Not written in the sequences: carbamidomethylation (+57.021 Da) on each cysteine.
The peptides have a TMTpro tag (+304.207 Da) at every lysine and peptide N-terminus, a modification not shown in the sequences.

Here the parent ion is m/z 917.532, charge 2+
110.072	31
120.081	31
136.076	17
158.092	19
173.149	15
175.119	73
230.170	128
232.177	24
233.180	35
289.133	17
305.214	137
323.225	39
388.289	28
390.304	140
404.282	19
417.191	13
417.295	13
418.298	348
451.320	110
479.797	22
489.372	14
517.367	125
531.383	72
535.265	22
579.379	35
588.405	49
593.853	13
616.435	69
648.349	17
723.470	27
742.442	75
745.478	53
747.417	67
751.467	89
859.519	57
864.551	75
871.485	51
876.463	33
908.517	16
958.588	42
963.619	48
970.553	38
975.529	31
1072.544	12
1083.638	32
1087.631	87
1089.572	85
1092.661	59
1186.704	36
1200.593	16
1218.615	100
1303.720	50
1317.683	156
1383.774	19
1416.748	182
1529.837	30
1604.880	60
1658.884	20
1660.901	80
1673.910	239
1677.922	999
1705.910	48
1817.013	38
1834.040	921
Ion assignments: 175.119 is y1, 535.265 is y4, 648.349 is y5, 747.417 is y6, 876.463 is y7, 975.529 is y8, 1089.572 is y9, 1218.615 is y10, 1317.683 is y11, 1416.748 is y12, 418.298 is b1, 517.367 is b2, 616.435 is b3, 745.478 is b4, 859.519 is b5, 958.588 is b6, 1087.631 is b7, 1186.704 is b8, 158.092 is y1-NH3, 289.133 is y2-NH3, 417.191 is y3-NH3, 1072.544 is y9-NH3, 1200.593 is y10-H2O, 390.304 is a1, 489.372 is a2, 908.517 is precursor-H2O^2, 1834.040 is precursor, 305.214 is tag ion
Best hit: LVVENVEVLTQMR
Confidence: strong, 90%
Molecular formula: C74[13C]7H141N19[15N]2O24S
Share of listed intensity explained: 51%
Backbone bonds with an ion: 10 of 12
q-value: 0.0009
Source protein: Nck-associated protein 1 (NCKAP1, A0A9F5IF59)
Location: 834-846
Neutral mass: 1833.049 Da
Order not shown by the fragments: T10-M12

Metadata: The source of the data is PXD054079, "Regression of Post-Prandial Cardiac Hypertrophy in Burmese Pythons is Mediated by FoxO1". The sample comes from Python bivittatus. Sample conditions: material: heart ventricle tissue; mixed: pooled feeding timepoints (TMT multiplex). The digestion used trypsin. Analysis was carried out on Q Exactive HF-X. The peak lists were processed by MaxQuant, which moves fragments of known charge to their 1+ m/z.